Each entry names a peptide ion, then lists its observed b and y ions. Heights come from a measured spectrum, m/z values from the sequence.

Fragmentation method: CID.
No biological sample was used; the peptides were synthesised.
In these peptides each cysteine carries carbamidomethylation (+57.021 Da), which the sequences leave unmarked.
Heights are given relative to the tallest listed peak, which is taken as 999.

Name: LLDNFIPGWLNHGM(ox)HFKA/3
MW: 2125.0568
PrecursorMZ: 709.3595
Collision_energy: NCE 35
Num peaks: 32
218.150 35 y2
227.175 192 b2
325.160 12 y5^2
342.202 150 b3
365.218 42 y3
422.200 30 y7^2
456.245 123 b4
479.222 27 y8^2
502.277 87 y4
535.764 117 y9^2
603.314 498 b5
628.803 179 y10^2
649.313 127 y5
657.314 231 y11^2
716.398 57 b6
739.383 11 b13^2
812.901 9 b14^2
813.451 16 b7
835.917 999 y14^2
843.393 85 y7
870.472 23 b8
957.436 250 y8
1006.994 410 y17^2
1019.012 5 b17^2
1056.551 21 b9
1070.520 42 y9
1169.635 9 b10
1256.599 2 y10
1283.678 7 b11
1313.621 3 y11
1410.674 86 y12
1523.758 2 y13

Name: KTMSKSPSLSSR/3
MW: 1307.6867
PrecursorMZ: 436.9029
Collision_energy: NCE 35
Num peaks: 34
131.579 1 y2^2
175.095 7 y3^2
175.119 7 y1
181.099 1 b3^2
230.150 9 b2
262.151 8 y2
275.153 2 y5^2
288.662 4 b5^2
323.680 222 y6^2
332.178 10 b6^2
349.183 57 y3
361.190 5 b3
367.196 83 y7^2
380.705 15 b7^2
424.221 24 b8^2
431.243 999 y8^2
448.222 18 b4
462.267 44 y4
474.759 33 y9^2
480.763 17 b9^2
524.279 11 b10^2
540.279 202 y10^2
549.299 50 y5
567.795 3 b11^2
576.317 103 b5
590.803 873 y11^2
646.352 86 y6
663.349 18 b6
733.384 36 y7
760.402 1 b7
861.479 3 y8
948.511 7 y9
1047.550 1 b10
1079.551 1 y10

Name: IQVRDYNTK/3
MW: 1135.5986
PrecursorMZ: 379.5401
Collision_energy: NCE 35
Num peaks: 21
147.113 2 y1
242.150 92 b2
248.160 4 y2
249.163 14 b4^2
306.677 6 b5^2
320.650 1 y5^2
341.218 5 b3
362.203 11 y3
388.208 2 b6^2
398.701 40 y6^2
445.230 7 b7^2
448.235 999 y7^2
495.754 7 b8^2
497.319 1 b4
512.265 500 y8^2
525.267 14 y4
612.346 1 b5
640.294 8 y5
775.410 1 b6
889.453 1 b7
895.463 1 y7

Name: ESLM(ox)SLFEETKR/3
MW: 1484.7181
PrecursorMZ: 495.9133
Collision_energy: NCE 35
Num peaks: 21
175.119 152 y1
217.082 28 b2
267.156 31 y4^2
303.214 43 y2
330.166 69 b3
331.677 152 y5^2
404.262 253 y3
405.211 569 y6^2
461.753 163 y7^2
505.269 999 y8^2
564.233 175 b5
578.787 788 y9^2
635.329 275 y10^2
656.310 99 b11^2
662.347 78 y5
677.317 451 b6
809.415 17 y6
824.386 23 b7
953.428 14 b8
1009.531 5 y8
1082.471 9 b9

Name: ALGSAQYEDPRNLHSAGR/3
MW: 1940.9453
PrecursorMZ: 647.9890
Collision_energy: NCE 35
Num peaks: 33
185.128 7 b2
232.140 2 y2
242.150 8 b3
264.138 2 y5^2
303.178 5 y3
329.182 17 b4
390.210 13 y4
400.219 20 b5
504.278 999 y9^2
527.268 13 y5
528.278 21 b6
561.792 35 y10^2
626.313 106 y11^2
640.353 6 y6
691.341 21 b7
707.845 139 y12^2
708.349 139 b13^2
754.395 9 y7
771.874 144 y13^2
776.879 16 b14^2
807.393 161 y14^2
820.384 19 b8
820.395 19 b15^2
850.909 69 y15^2
855.913 7 b16^2
879.419 785 y16^2
884.424 1 b17^2
910.497 2 y8
935.411 329 b9
1007.549 27 y9
1032.463 1 b10
1122.576 2 y10
1251.619 1 y11

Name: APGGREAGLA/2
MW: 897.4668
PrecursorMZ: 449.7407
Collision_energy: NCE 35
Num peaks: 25
169.097 35 b2
203.139 22 y2
220.124 1 b5^2
226.119 8 b3
260.160 11 y3
283.140 4 b4
284.646 9 b6^2
308.674 3 y6^2
320.164 11 b7^2
331.198 7 y4
337.185 5 y7^2
348.675 14 b8^2
365.696 46 y8^2
405.217 568 b9^2
414.222 999 y9^2
439.241 16 b5
460.240 3 y5
568.284 34 b6
616.341 9 y6
639.321 55 b7
673.363 21 y7
696.342 59 b8
730.384 257 y8
809.426 35 b9
827.437 14 y9

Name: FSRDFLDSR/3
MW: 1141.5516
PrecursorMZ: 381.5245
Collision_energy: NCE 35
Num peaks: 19
175.119 35 y1
189.093 19 y3^2
235.108 56 b2
245.635 80 y4^2
253.622 43 b4^2
262.151 999 y2
319.169 26 y5^2
327.156 103 b5^2
376.682 8 y6^2
377.178 294 y3
391.209 21 b3
441.211 193 b7^2
454.733 106 y7^2
490.262 141 y4
498.249 366 y8^2
506.236 91 b4
637.330 32 y5
653.304 136 b5
766.388 16 b6

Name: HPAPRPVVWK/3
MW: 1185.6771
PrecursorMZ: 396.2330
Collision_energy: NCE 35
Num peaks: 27
118.063 1 b2^2
147.113 23 y1
167.100 2 y2^2
202.108 3 b4^2
235.119 75 b2
266.168 4 y4^2
280.159 20 b5^2
306.156 19 b3
314.694 9 y5^2
333.192 41 y2
378.219 139 b7^2
403.209 4 b4
427.753 39 b8^2
432.261 11 y3
441.271 144 y7^2
476.790 159 y8^2
520.793 115 b9^2
525.316 999 y9^2
531.329 14 y4
559.310 3 b5
628.382 16 y5
656.363 1 b6
755.431 1 b7
784.483 1 y6
854.500 9 b8
881.536 9 y7
952.573 1 y8

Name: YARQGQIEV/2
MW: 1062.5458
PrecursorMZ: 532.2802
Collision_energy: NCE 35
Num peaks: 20
235.108 32 b2
247.129 60 y2
260.137 2 b4^2
352.677 14 b6^2
360.213 56 y3
391.209 90 b3
409.219 72 b7^2
415.230 13 y7^2
450.749 5 y8^2
473.741 999 b8^2
488.271 15 y4
519.267 27 b4
545.293 4 y5
576.289 22 b5
673.352 35 y6
704.347 175 b6
817.432 399 b7
829.453 79 y7
900.490 6 y8
946.474 37 b8

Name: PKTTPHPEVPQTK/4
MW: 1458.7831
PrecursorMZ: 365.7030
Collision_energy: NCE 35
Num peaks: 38
124.584 1 y2^2
147.113 11 y1
214.629 12 b4^2
221.459 3 b6^3
226.155 50 b2
237.140 605 y4^2
248.160 93 y2
263.155 5 b5^2
286.674 6 y5^2
296.824 138 b8^3
312.503 3 y8^3
327.203 22 b3
329.847 64 b9^3
331.685 323 b6^2
376.219 62 y3
378.536 4 y10^3
380.211 4 b7^2
399.721 334 y7^2
404.884 33 b11^3
412.219 4 y11^3
428.250 7 b4
438.566 79 b12^3
444.732 999 b8^2
454.917 14 y12^3
473.272 633 y4
494.267 810 b9^2
516.777 34 y9^2
525.303 1 b5
542.793 38 b10^2
567.301 2 y10^2
572.340 11 y5
606.822 10 b11^2
617.825 1 y11^2
662.362 16 b6
701.383 1 y6
759.415 1 b7
798.436 2 y7
987.526 1 b9

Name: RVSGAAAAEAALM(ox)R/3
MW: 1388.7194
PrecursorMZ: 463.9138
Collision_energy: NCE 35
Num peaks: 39
172.108 1 b3^2
175.119 44 y1
218.123 4 y3^2
236.137 1 b5^2
253.641 15 y4^2
256.177 6 b2
289.160 52 y5^2
307.174 140 b7^2
322.154 200 y2
342.693 351 b8^2
343.209 351 b3
353.681 55 y6^2
389.200 127 y7^2
400.230 4 b4
407.214 651 b9^2
424.718 29 y8^2
435.238 392 y3
442.733 999 b10^2
460.237 1 y9^2
471.267 23 b5
478.251 507 b11^2
495.755 2 y10^2
506.276 480 y4
524.266 4 y11^2
534.793 259 b12^2
542.305 104 b6
577.313 361 y5
608.311 119 b13^2
613.342 269 b7
617.316 4 y13^2
684.379 138 b8
706.355 186 y6
777.392 43 y7
813.421 70 b9
848.429 3 y8
884.458 15 b10
919.467 1 y9
955.496 19 b11
1068.580 1 b12